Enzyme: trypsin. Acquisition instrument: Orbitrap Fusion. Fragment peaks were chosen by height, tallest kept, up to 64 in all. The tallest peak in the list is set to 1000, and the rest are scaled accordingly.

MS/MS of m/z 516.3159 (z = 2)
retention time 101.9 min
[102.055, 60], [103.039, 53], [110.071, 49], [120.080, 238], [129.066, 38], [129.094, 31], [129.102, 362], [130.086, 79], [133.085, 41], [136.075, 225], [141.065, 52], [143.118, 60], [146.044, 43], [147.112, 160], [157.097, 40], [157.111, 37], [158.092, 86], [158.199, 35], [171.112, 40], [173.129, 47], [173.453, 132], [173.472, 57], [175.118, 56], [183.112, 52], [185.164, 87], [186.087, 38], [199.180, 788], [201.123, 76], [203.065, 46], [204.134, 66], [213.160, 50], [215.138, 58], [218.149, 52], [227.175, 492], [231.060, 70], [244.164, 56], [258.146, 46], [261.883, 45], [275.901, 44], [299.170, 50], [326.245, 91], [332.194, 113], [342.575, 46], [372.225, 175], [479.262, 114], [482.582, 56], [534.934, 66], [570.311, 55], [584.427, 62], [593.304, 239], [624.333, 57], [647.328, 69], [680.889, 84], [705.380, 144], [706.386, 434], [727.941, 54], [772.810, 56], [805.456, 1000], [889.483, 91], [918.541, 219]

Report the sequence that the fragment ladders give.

Precursor m/z = 516.3159, charge = 2+, neutral mass = 1030.617 Da.

For the y series, read from the C-terminus and start from water plus a proton (19.018):
y1 147.112: +128.094 = K
y3 332.194: +185.082 = a gap consistent with A + N, or G + Q
y4 479.262: +147.068 = F
y5 593.304: +114.042 = N
y6 706.386: +113.082 = L/I
y7 805.456: +99.070 = V
y8 918.541: +113.085 = L/I
Mass difference, last y ion to MH+: 113.08 = L/I

In the b series, reading runs from the N-terminus and begins at a proton (1.007):
b2 227.175: +226.168 = possibly L/I + L/I
b3 326.245: +99.070 = V

So far the sequence reads LLVLNF{185.082}K, with masses in place of the unread parts. Each L may be isoleucine.

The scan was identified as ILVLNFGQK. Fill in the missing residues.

185.082 Da is GQ, whose residues add up to 185.080.
Whole peptide: calculated 1030.618 Da, measured 1030.617.

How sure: near certain
Peak assignments: {"147.112": "y1", "332.194": "y3", "479.262": "y4", "593.304": "y5", "706.386": "y6", "805.456": "y7", "918.541": "y8", "227.175": "b2", "326.245": "b3", "129.102": "y1-H2O", "130.086": "y1-NH3", "258.146": "y2-NH3", "199.180": "a2", "158.092": "int GQ-CO", "185.164": "int LV-CO", "186.087": "int GQ", "213.160": "int LV", "120.080": "imm F"}